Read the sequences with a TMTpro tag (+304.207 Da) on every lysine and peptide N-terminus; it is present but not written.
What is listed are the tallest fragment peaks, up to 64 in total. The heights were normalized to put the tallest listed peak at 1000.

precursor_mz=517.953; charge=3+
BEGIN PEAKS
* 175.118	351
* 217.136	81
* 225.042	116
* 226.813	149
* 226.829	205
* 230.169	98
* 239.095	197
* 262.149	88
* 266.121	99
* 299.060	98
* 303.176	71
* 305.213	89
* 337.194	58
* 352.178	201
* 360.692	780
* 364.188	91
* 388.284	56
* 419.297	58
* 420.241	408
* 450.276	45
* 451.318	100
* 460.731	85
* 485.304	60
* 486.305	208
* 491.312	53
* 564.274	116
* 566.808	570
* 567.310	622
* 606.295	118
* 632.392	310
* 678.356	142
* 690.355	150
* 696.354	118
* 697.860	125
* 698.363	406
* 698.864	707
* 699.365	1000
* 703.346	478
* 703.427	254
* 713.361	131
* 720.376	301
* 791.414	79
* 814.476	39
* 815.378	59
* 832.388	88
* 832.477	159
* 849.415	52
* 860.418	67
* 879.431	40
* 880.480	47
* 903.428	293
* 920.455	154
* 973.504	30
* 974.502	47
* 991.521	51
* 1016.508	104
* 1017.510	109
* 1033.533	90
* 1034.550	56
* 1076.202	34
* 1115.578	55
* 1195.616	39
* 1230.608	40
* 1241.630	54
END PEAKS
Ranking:
1. DVIAEPYRER | 99%
Modifications: only the fixed ones
Chemical formula: C62[13C]7H111N17[15N]2O21
Explained intensity: 51%
Backbone bonds with an ion: 6 of 9
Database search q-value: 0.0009
Precursor neutral mass: 1550.837 Da
Stretches of unproven order: P6-E9
Assignments: 175.12 y1, 720.38 y5, 360.69 y5++, 849.42 y6, 920.46 y7, 460.73 y7++, 1033.53 y8, 566.81 y9++, 420.24 b1, 632.39 b3, 703.43 b4, 832.48 b5, 606.30 y4-NH3, 703.35 y5-NH3, 352.18 y5-NH3++, 832.39 y6-NH3, 903.43 y7-NH3, 1016.51 y8-NH3, 1115.58 y9-NH3, 491.31 a2, 305.21 intact tag, 567.31 y9++ isotope, 1017.51 y8-NH3 isotope

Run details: Peptides were produced with trypsin as the protease. Measurements were performed with Orbitrap Fusion Lumos as the instrument.